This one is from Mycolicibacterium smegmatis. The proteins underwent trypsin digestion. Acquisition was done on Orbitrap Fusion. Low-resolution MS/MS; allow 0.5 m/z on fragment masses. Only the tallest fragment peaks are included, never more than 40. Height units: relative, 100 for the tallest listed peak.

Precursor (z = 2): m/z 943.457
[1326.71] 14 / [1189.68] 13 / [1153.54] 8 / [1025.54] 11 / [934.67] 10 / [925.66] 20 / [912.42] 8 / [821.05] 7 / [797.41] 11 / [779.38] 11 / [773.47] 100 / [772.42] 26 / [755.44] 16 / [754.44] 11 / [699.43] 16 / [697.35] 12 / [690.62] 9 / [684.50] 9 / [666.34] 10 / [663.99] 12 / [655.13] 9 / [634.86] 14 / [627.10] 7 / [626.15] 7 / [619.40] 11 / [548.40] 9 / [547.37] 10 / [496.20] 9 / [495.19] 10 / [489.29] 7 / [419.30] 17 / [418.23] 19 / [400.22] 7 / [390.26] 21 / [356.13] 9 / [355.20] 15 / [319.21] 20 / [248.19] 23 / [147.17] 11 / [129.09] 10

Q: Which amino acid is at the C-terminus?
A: Lysine (K)

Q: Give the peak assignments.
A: y2 = 248.19, y4 = 390.26, y3 or a3 = 319.21, b15^2 = 699.43, y14 = 1326.71, b14^2 = 634.86, y13 = 1189.68, y14^2 = 663.99, b7 = 697.35, b11 = 1025.54, b8 = 754.44, y1 = 147.17, precursor-H2O^2 = 934.67, y1-H2O = 129.09, b13 = 1153.54, b10 = 912.42, y5 = 489.29, y18^2 = 821.05

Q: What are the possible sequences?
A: MNTGGVHGSALGADEVAATK
Match probability: 0.99

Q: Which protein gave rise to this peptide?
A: Transketolase (tkt, A0QWY0), residues 277 to 296.

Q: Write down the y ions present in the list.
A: y1, y2, y4, y5, y13, y14 and y18.